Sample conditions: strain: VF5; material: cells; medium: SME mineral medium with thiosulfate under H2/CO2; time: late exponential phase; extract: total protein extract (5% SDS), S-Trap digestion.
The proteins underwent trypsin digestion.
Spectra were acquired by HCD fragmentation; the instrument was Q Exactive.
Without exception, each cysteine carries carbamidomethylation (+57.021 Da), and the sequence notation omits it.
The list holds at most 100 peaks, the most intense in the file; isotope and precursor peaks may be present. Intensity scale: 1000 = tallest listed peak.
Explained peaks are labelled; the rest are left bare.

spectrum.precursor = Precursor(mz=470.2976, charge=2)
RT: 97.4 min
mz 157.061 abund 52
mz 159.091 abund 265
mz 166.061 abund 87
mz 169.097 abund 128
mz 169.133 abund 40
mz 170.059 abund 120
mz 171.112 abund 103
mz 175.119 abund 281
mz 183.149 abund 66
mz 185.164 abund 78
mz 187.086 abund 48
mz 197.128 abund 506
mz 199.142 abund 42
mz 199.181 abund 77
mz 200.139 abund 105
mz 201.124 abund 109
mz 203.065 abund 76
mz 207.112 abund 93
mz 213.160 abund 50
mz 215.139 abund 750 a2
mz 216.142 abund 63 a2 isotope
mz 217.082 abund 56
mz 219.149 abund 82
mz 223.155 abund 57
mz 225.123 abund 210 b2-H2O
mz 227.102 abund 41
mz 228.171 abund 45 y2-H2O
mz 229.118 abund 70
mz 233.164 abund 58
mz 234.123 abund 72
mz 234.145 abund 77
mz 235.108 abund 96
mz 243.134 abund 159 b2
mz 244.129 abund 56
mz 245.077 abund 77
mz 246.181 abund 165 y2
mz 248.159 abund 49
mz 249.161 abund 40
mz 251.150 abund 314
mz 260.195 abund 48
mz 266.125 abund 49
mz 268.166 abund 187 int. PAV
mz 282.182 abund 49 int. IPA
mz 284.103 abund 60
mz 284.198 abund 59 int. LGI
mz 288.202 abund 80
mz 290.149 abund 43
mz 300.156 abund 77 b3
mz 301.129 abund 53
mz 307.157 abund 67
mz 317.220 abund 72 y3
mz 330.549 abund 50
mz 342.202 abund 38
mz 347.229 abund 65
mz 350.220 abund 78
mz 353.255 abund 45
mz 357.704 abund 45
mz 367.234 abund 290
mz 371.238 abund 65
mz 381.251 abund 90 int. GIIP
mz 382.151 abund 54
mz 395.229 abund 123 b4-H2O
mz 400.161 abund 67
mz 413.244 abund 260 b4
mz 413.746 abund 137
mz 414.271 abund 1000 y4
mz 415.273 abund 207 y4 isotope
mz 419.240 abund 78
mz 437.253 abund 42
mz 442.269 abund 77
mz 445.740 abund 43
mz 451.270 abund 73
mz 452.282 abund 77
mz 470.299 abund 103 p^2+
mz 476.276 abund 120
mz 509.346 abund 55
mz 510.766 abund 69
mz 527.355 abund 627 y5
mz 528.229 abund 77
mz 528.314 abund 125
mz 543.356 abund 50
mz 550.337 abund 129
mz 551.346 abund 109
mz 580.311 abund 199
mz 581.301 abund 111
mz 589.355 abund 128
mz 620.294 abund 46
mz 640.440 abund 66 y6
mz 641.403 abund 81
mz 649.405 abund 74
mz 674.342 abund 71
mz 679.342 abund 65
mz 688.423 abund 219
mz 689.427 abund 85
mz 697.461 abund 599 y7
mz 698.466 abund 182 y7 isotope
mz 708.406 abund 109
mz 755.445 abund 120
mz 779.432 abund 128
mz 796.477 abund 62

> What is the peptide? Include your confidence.
ELGIIPAVK, confident, 99%

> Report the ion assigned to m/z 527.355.
It is y5 at m/z 527.355: the last 5 residues (IPAVK), charge 1+.

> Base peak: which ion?
The signal at m/z 414.271 is annotated y4: the last 4 residues (PAVK), charge 1+.

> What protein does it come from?
Probable 2,3-bisphosphoglycerate-independent phosphoglycerate mutase (apgM, O66820), residues 382 to 390.

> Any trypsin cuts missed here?
Zero missed sites.